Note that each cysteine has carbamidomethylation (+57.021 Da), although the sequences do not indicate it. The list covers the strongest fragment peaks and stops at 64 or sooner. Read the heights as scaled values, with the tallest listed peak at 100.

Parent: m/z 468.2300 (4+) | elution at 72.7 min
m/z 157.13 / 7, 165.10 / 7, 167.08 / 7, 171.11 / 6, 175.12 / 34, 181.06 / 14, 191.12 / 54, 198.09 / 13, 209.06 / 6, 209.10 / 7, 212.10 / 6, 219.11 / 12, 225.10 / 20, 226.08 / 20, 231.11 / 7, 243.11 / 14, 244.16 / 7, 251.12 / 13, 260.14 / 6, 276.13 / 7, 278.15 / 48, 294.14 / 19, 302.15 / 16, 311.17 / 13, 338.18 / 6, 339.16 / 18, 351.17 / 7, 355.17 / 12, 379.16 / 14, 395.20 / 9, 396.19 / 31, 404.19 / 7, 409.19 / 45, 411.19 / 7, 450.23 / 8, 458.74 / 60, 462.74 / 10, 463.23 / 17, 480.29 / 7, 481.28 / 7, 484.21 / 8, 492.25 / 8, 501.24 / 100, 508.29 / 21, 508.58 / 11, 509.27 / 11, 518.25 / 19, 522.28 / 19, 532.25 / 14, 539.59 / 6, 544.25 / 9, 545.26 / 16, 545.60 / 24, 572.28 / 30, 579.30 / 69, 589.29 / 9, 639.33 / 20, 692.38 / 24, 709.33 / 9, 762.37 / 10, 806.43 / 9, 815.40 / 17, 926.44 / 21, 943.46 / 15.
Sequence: AFQFERPLGDHAPNDR [90%]
Molecular formula: C82H120N26O25; Monoisotopic mass: 1868.8918 Da; Precursor error: -0.5 ppm; Explained intensity: 27%; Taxon: Ruegeria pomeroyi
Fragment ions: 175.12 is y1 | 404.19 is y3 | 501.24 is y4 | 251.12 is y4++ | 572.28 is y5 | 709.33 is y6 | 355.17 is y6++ | 762.37 is y13++ | 508.58 is y13+++ | 219.11 is b2 | 484.21 is y4-NH3 | 191.12 is a2

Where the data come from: Species in the dataset: Alteromonas macleodii and Ruegeria pomeroyi DSS-3. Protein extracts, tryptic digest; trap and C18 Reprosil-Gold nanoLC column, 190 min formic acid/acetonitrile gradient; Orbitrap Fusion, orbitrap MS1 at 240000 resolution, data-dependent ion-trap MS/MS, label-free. Experimental condition: strain: DSS-3; material: cells; medium: acetate. Peptides were generated by digestion with trypsin. What were the spectra measured on? Orbitrap Fusion.